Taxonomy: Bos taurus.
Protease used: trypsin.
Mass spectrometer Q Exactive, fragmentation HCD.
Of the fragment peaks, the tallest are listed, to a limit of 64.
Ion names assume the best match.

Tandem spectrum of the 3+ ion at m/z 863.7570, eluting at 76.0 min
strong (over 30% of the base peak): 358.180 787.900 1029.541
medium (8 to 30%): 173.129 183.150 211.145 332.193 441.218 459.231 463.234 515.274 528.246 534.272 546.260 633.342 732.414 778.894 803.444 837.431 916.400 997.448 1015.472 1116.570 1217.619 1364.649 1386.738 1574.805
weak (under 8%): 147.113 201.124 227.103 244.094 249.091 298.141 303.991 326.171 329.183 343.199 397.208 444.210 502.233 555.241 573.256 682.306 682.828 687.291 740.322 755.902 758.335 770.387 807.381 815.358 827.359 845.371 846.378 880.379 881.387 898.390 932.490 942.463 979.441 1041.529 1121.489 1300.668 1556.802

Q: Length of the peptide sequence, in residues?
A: 25 residues.

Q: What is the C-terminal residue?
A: K (lysine).

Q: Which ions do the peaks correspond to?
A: 147.113 is y1 +K, 332.193 is y3 +GQ, 463.234 is y4 +M, 534.272 is y5 +A, 633.342 is y6 +V, 732.414 is y7 +V, 803.444 is y8 +A, 932.490 is y9 +E, 1029.541 is y10 +P, 515.274 is y10^2+, 1116.570 is y11 +S, 1217.619 is y12 +T, 1364.649 is y13 +M[Oxidation], 682.828 is y13^2+, 1574.805 is y15 +PL, 787.900 is y15^2+, 837.431 is y16^2+ +V, 201.124 is b2 +SL, 329.183 is b3 +Q, 444.210 is b4 +D, 573.256 is b5 +E, 758.335 is b7 +GQ, 845.371 is b8 +S, 916.400 is b9 +A, 1015.472 is b10 +V, 1556.802 is y15-H2O, 755.902 is y15-CH4SO^2+, 778.894 is y15-H2O^2+, 555.241 is b5-H2O, 740.322 is b7-H2O, 827.359 is b8-H2O, 898.390 is b9-H2O, 997.448 is b10-H2O, 173.129 is a2, 183.150 is int(PL-CO), 211.145 is int(PL), 227.103 is int(PE), 244.094 is int(QD), 249.091 is int(M[Oxidation]T), 298.141 is int(PEA), 358.180 is int(PLM[Oxidation]), 397.208 is int(PEAV), 459.231 is int(PLM[Oxidation]T), 546.260 is int(PLM[Oxidation]TS)

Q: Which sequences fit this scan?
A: SLQDEGQSAVPLM[Oxidation]TSPEAVVAMGQK
Probability: 99%

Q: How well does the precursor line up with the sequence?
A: Theoretical m/z = 863.7560, thus error = +1.1 ppm.

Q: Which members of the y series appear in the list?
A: y1, y3, y4, y5, y6, y7, y8, y9, y10, y11, y12, y13, y15 and y16.

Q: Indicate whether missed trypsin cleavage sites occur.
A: Missed sites: 0.

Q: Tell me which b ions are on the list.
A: b2, b3, b4, b5, b7, b8, b9 and b10.